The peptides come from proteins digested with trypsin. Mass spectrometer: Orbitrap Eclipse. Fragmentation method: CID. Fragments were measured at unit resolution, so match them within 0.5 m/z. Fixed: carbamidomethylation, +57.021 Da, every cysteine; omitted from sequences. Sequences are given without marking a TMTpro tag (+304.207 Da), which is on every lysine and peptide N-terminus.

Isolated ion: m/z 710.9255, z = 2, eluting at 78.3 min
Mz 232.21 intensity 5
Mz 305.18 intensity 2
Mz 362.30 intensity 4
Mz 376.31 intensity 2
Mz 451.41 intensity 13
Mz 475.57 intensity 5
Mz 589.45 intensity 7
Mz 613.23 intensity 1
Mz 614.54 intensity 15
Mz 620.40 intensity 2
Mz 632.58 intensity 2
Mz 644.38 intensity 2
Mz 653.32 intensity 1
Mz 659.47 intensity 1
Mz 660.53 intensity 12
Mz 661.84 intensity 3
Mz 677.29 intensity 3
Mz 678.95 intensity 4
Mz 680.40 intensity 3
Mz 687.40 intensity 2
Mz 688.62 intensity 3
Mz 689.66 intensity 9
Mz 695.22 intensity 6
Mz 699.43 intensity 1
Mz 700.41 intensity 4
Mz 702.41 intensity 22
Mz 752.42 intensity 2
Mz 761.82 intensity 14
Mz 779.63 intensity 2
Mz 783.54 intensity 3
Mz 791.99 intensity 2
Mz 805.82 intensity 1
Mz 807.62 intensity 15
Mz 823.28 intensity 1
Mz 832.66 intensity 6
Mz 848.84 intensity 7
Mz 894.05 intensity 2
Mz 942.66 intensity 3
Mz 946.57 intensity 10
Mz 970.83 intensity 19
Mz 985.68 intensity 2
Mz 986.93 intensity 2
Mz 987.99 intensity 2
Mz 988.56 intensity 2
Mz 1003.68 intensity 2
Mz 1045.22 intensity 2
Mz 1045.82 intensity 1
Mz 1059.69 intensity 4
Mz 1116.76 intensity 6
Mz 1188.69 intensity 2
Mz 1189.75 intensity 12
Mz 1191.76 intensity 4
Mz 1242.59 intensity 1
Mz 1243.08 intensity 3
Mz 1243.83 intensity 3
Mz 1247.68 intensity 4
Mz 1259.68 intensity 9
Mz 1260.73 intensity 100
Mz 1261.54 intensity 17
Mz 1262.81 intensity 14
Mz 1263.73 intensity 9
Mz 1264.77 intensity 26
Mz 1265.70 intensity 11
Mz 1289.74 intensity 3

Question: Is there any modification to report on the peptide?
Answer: Negative.

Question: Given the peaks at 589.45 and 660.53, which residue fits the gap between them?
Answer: Gap of 71.08 observed, consistent with residue mass 71.04 for alanine (A).

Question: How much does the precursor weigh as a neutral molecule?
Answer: Take the m/z, subtract 1.00728, multiply what remains by 2, and you get 1419.836 Da.

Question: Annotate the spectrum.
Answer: y1+ = 451.41, y2+ = 614.54, y3+ = 761.82, y4+ = 832.66, y5+ = 946.57, y6+ = 1059.69, b1+ = 362.30, b2+ = 475.57, b3+ = 589.45, b4+ = 660.53, b5+ = 807.62, b6+ = 970.83, a4+ = 632.58, a5+ = 779.63, a6+ = 942.66

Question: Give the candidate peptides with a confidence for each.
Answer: GLNAFYK (confidence 99%)

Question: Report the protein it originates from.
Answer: Solute carrier family 25 member 3 (Slc25a3, Q8VEM8), residues 207 to 213.

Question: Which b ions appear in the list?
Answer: b1, b2, b3, b4, b5 and b6.

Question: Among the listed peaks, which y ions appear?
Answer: y1, y2, y3, y4, y5 and y6.